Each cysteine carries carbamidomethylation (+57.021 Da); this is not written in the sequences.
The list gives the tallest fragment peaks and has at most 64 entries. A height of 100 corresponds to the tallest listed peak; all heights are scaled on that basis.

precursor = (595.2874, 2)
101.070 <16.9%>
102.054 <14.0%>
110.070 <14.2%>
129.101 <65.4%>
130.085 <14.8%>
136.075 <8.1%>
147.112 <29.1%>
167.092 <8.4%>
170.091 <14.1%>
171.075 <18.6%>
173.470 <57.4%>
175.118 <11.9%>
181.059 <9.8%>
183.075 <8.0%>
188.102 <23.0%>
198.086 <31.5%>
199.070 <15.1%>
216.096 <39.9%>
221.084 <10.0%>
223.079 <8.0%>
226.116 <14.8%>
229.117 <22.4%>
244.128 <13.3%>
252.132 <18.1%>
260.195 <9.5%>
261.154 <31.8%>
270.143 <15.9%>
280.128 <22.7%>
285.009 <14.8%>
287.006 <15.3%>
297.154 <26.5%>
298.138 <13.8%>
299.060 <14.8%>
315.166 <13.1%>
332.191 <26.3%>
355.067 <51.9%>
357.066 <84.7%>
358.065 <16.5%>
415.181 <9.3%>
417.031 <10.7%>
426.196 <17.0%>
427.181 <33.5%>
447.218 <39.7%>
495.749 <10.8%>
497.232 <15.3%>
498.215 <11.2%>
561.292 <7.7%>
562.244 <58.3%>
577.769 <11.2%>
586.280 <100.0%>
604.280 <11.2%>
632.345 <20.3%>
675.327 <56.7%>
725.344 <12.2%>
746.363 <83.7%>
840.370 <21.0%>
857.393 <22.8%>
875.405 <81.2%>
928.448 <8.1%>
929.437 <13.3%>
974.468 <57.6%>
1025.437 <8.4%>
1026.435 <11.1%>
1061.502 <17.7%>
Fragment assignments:
- y1 +K, 147.112
- y2 +N, 261.154
- y3 +A, 332.191
- y4 +D, 447.218
- y5 +D, 562.244
- y6 +L, 675.327
- y7 +A, 746.363
- y8 +E, 875.405
- y9 +V, 974.468
- y10 +S, 1061.502
- b2 +QS, 216.096
- b3 +V, 315.166
- y1-H2O, 129.101
- y1-NH3, 130.085
- y2-NH3, 244.128
- y8-H2O, 857.393
- b2-H2O, 198.086
- b2-NH3, 199.070
- b3-H2O, 297.154
- b3-NH3, 298.138
- b4-H2O, 426.196
- b4-NH3, 427.181
- b5-H2O, 497.232
- b5-NH3, 498.215
- b7-H2O, 725.344
- b8-H2O, 840.370
- b10-NH3, 1026.435
- a1, 101.070
- a2, 188.102
- precursor-H2O^2+, 586.280
- internal VE, 229.117
- internal ALDD, 415.181
- imm. E, 102.054
Top hit: QSVEALDDANK
Est. probability: 99%
Matched intensity: 66% | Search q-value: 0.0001 | Neutral mass: 1188.560 Da

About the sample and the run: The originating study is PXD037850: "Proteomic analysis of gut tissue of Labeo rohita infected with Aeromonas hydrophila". The origin of the sample is Labeo rohita. Conditions of this sample: material: intestine tissue; treatment: vehicle (PBS injection); time: 48 hours post infection. Proteins were cut into peptides with trypsin. Measured on Orbitrap Fusion (HCD).